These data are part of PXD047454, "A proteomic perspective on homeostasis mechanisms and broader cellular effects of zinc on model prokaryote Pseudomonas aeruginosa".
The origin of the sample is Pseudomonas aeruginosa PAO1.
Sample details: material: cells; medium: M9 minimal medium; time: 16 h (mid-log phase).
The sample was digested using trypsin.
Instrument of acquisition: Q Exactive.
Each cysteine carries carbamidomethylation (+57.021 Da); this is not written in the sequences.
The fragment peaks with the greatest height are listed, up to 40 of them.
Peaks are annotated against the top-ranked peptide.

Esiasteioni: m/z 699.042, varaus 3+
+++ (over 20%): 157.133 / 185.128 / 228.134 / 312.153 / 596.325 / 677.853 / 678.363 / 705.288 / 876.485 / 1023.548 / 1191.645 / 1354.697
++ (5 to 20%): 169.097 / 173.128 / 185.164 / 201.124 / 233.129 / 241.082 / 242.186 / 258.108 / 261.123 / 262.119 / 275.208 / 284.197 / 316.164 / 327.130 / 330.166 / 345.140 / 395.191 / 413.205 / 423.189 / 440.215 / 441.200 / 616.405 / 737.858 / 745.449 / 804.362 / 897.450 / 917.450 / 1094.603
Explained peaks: 157.133 [a(2)]; 169.097 [internal PA]; 173.128 [internal SI-CO]; 185.128 [b(2)]; 201.124 [internal SI]; 228.134 [internal VQ]; 233.129 [internal YP-CO]; 242.186 [internal LK]; 258.108 [internal QE]; 261.123 [internal YP]; 275.208 [y(2)]; 284.197 [b(3)]; 312.153 [internal ESI-H2O]; 316.164 [internal PAF]; 327.130 [internal QES-H2O]; 330.166 [internal ESI]; 345.140 [internal QES]; 596.325 [y(10)++]; 616.405 [y(5)]; 677.853 [y(11)++]; 705.288 [internal PAFMEE]; 745.449 [y(6)]; 876.485 [y(7)]; 897.450 [y(15)-H2O++]; 1023.548 [y(8)]; 1094.603 [y(9)]; 1191.645 [y(10)]; 1354.697 [y(11)]
Hits:
1. ALVQESIYPAFMEEVLKK: 99%
Mods: none
Theoretical neutral mass: 2094.1071 Da
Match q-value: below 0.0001
Order not fixed by the main ion series: A1-L2, Q4-I7, E14-L16